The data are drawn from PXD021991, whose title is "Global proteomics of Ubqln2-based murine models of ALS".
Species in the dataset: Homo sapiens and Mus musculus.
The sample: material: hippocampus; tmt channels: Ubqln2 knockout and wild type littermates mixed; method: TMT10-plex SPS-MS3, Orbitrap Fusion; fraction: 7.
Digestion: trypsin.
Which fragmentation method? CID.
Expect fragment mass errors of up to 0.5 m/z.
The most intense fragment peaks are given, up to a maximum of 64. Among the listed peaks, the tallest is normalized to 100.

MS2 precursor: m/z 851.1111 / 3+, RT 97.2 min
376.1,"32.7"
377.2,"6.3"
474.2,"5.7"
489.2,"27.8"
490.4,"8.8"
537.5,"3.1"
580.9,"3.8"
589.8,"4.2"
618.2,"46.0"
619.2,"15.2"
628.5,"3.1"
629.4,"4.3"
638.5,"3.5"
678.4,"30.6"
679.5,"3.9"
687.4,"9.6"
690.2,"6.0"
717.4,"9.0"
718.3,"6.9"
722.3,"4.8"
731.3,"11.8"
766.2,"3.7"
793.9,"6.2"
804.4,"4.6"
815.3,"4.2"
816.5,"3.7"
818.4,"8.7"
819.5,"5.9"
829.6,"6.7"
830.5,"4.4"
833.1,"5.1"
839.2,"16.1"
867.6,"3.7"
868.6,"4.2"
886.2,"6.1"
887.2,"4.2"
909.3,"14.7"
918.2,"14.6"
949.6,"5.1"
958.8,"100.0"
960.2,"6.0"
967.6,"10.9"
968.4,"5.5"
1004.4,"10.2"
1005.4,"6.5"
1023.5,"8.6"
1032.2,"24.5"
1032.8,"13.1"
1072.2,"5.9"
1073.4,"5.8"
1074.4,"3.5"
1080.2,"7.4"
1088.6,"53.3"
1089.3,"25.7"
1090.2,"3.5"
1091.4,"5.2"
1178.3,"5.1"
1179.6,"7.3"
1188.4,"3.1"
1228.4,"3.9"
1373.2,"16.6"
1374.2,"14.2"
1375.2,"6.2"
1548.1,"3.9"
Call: (tmt)-SLQQEAGEDSVSSGETVELK(tmt) (firm)
Elemental formula: C101[13C]8H181N25[15N]2O42
Calculated monoisotopic mass: 2550.3067 Da
Share of listed intensity explained: 69%
Bonds covered: 11 of 19
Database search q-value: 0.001
Neutral mass: 2550.311 Da
Stretches of unproven order: S1-E5, G7-V11
Fragment annotation: 376.1 y_1 | 377.2 y_1 iso1 | 474.2 y_6^2+ | 489.2 y_2 | 490.4 y_2 iso1 | 589.8 y_9^2+ | 618.2 y_3 | 619.2 y_3 iso1 | 678.4 b_11-18^2+ | 687.4 b_11^2+ | 717.4 y_4 | 731.3 y_12-18^2+ or b_12^2+ | 793.9 b_14-18^2+ | 815.3 b_5 | 818.4 y_5 | 819.5 y_5 iso1 | 867.6 b_15^2+ | 886.2 b_6 | 887.2 b_6 iso1 | 909.3 b_16-18^2+ or b_16-17^2+ | 918.2 b_16^2+ | 958.8 b_17-18^2+ | 967.6 b_17^2+ | 1004.4 y_7 | 1005.4 y_7 iso1 | 1023.5 b_18-18^2+ or b_18-17^2+ | 1032.2 b_18^2+ | 1088.6 b_19^2+ | 1091.4 y_8 | 1178.3 y_9